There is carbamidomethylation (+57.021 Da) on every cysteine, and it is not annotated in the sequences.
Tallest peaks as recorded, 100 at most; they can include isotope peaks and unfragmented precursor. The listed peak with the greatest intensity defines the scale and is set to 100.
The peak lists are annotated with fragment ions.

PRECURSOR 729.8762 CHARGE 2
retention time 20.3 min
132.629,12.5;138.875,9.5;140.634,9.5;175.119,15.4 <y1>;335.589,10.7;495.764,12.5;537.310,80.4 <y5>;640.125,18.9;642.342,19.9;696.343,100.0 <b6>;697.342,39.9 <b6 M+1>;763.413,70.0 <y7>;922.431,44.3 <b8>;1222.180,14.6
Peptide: AQRPQDPEPPAPR - 90%
Formula: C62H99N21O20 | Precursor mass error: +0.2 ppm | Matched intensity: 76% | Bond coverage: 3 of 12

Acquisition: The material is from Toxoplasma gondii GT1. Cleavage enzyme: trypsin. Mass spectrometer used: Q Exactive Plus.